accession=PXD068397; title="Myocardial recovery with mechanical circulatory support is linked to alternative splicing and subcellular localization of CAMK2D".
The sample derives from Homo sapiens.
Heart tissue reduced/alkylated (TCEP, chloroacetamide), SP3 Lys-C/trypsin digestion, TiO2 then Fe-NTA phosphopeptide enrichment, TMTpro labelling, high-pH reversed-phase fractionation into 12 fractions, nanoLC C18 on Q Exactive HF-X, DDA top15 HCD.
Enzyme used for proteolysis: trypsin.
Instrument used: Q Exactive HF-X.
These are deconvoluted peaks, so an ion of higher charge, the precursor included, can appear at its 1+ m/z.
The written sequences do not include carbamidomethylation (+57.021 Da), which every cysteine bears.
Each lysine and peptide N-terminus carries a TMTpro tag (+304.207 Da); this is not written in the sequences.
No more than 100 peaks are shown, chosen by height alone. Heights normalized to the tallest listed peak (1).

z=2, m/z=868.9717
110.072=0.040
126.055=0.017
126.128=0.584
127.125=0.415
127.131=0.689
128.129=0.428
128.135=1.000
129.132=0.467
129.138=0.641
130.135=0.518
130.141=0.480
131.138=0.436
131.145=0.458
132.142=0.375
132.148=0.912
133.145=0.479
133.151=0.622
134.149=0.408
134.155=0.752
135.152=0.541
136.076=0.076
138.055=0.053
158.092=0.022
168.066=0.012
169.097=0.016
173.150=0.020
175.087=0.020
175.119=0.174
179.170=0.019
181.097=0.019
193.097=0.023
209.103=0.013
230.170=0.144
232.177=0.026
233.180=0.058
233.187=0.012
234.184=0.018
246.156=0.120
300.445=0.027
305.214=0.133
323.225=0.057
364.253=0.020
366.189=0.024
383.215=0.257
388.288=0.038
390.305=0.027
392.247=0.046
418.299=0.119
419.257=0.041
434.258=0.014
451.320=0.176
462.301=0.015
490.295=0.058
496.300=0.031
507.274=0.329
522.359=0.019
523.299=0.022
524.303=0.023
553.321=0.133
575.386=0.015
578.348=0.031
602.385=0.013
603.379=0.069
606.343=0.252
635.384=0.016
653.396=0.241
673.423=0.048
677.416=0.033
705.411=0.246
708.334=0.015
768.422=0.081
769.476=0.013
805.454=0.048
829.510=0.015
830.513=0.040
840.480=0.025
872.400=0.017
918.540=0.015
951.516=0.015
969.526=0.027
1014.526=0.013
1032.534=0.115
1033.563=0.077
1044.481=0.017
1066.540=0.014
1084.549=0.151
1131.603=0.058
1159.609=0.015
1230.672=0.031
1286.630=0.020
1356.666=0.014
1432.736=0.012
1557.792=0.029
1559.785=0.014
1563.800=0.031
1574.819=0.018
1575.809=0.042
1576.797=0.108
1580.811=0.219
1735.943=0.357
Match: SDVVYTDW(+15.99)K, strong, 90%
Molecular formula: C67[13C]14H123N13[15N]4O24 | Monoisotopic mass: 1735.9278 Da | Backbone bonds with an ion: 7 of 8 | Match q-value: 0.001 | Protein: Alpha-1-acid glycoprotein 1 (ORM1, P02763) | Residues: 171-179 | Taxon: Homo sapiens | Order not shown by the fragments: Y5-T6
Labelled peaks: y1 = 451.320, y2 = 653.396, y3 = 768.422, y5 = 1032.534, y6 = 1131.603, y7 = 1230.672, b1 = 392.247, b2 = 507.274, b3 = 606.343, b4 = 705.411, b6 = 969.526, b7 = 1084.549, b8 = 1286.630, y2-H2O = 635.384, y5-H2O = 1014.526, b6-H2O = 951.516, b7-H2O = 1066.540, a1 = 364.253, a3 = 578.348, a4 = 677.416, imm Y = 136.076, tag ion = 305.214, reporter = 126.128, reporter = 127.125, reporter = 127.131, reporter = 128.129, reporter = 128.135, reporter = 129.132, reporter = 129.138, reporter = 130.135, reporter = 130.141, reporter = 131.138, reporter = 131.145, reporter = 132.142, reporter = 132.148, reporter = 133.145, reporter = 133.151, reporter = 134.149, reporter = 134.155, reporter = 135.152